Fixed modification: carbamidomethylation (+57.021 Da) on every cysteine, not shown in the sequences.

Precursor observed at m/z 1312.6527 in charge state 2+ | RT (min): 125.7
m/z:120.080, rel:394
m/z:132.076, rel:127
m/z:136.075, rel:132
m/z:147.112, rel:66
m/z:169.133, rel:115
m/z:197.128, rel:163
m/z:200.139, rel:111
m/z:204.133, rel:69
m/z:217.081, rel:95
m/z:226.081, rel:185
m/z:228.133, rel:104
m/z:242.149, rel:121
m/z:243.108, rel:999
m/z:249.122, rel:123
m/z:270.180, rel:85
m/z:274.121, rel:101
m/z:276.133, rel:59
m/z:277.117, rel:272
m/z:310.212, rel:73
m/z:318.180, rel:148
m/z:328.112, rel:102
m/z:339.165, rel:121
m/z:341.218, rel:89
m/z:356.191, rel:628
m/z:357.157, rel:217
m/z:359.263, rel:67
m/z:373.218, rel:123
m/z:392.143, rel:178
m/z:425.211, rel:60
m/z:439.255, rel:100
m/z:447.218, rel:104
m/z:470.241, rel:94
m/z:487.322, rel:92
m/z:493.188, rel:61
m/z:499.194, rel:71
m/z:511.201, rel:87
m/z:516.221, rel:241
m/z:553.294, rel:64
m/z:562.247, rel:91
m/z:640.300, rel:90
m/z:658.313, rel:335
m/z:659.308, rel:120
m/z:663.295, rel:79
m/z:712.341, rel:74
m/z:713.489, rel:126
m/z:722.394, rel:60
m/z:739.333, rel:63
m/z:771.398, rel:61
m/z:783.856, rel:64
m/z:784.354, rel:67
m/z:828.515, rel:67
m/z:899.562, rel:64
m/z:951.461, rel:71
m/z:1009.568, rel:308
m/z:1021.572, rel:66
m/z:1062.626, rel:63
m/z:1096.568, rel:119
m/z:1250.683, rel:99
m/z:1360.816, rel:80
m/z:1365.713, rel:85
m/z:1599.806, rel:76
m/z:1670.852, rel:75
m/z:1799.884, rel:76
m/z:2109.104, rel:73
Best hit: NQLCPVIEASFN(+0.98)GMYADLLQLVK - 98%
Mods: deamidation on N12
Elemental formula: C117H186N28O36S2
Theoretical neutral mass: 2623.3026 Da
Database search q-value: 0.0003
Source protein: BPI fold-containing family B member 1 (BPIFB1, Q8TDL5)
Location: 198-220
Taxon: Homo sapiens
Precursor neutral mass: 2623.291 Da
Fragment annotation: y1 +K at 147.11 | y3 +LV at 359.26 | y4 +Q at 487.32 | y6 +LL at 713.49 | y7 +D at 828.52 | y8 +A at 899.56 | y9 +Y at 1062.63 | y11 +GM at 1250.68 | y12 +N(+0.98) at 1365.71 | y14 +SF at 1599.81 | y15 +A at 1670.85 | y16 +E at 1799.88 | y19 +PVI at 2109.10 | b2 +NQ at 243.11 | b3 +L at 356.19 | b4 +C at 516.22 | b6 +PV at 712.34 | b2-NH3 at 226.08 | b3-NH3 at 339.17 | b4-NH3 at 499.19 | int(PV-CO) at 169.13 | int(PV) at 197.13 | int(QL) at 242.15 | int(LC) at 274.12 | int(PVI) at 310.21 | int(QLV) at 341.22 | int(CPV) at 357.16 | int(PVIE) at 439.26 | int(LCPV) at 470.24 | Imm-F at 120.08 | Imm-Y at 136.08

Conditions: The study covers Mycobacterium tuberculosis and Homo sapiens. Experimental condition: extract: FASP tryptic digest. The peptides result from digestion with trypsin. MS instrument: Q Exactive | fragmentation: HCD.